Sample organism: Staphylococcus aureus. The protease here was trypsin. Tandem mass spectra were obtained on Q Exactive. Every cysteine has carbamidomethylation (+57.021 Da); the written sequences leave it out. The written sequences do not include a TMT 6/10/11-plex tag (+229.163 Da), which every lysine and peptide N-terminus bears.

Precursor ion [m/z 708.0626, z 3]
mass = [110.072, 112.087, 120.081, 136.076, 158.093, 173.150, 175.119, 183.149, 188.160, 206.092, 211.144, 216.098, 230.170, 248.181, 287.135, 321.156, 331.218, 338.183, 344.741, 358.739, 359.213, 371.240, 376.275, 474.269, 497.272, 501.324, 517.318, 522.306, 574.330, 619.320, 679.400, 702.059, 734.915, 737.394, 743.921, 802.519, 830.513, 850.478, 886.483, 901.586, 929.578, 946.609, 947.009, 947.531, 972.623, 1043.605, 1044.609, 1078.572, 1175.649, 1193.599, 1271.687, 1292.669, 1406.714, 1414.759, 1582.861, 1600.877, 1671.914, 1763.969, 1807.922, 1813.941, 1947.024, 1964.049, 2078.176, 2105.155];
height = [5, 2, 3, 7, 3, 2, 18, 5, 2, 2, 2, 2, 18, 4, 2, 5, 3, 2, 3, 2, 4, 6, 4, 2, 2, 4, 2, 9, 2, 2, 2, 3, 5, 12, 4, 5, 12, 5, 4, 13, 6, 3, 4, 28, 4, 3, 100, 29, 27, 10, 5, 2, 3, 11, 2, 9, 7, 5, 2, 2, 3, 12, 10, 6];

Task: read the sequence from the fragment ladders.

The precursor at m/z 708.0626, charge 3+, has a neutral mass of 2121.166 Da.

y ladder as read from the C-terminus, with water plus a proton (19.018) as the base:
y1 175.119: +156.101 = R
y2 338.183: +163.064 = Y
y4 522.306: +184.123 = a gap, perhaps A + L/I
y6 737.394: +215.088 = a gap, perhaps N + T, or Q + S
y7 850.478: +113.084 = L/I
y8 947.531: +97.053 = P
y9 1078.572: +131.041 = M
y10 1193.599: +115.027 = D
y11 1292.669: +99.070 = V
y12 1406.714: +114.045 = N
y13 1763.969: +357.255 = K(+229.16)
Intact peptide (MH+) less the final y ion: 358.20 = E with the terminal +229.16

b-ion series, N-terminus onward, starting at 1.007 (a proton):
b1 359.213: +358.206 = E with the terminal +229.16
b3 830.513: +471.300 = a gap, perhaps K(+229.16) + N
b4 929.578: +99.065 = V
b5 1044.609: +115.031 = D
b6 1175.649: +131.040 = M
b(n) 1600.877: +425.228 = an open gap
b(n) 1671.914: +71.037 = A
Delta (MH+ - H2O - last b): 432.25 = an open gap

From b 1671.914, y 338.183 and the neutral mass: 113.08 = L/I

Together the steps give EKNVDMPL{215.088}ALYR, with each open stretch written as its mass. L stands for leucine or isoleucine, which have the same mass.

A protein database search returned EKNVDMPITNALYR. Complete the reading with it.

- TN: calculated 215.091, observed 215.088
Peptide mass: 2121.166 Da (calculated).

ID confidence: almost certain, 99%
Assigned peaks:
ion	m/z
y1	175.119
y2	338.183
y4	522.306
y6	737.394
y7	850.478
y8	947.531
y8²⁺	474.269
y9	1078.572
y10	1193.599
y11	1292.669
y12	1406.714
y13	1763.969
b1	359.213
b2²⁺	358.739
b3	830.513
b4	929.578
b5	1044.609
b6	1175.649
b9²⁺	743.921
b10	1600.877
b11	1671.914
y1-NH3	158.093
y2-NH3	321.156
y5-NH3	619.320
b9-H2O²⁺	734.915
b10-H2O	1582.861
a1	331.218
a3	802.519
a4	901.586
precursor-H2O³⁺	702.059
int PI-CO	183.149
int PI	211.144
int TN	216.098
int TNA	287.135
int PITNA	497.272
immonium R-NH3	112.087
immonium Y	136.076
tag ion	230.170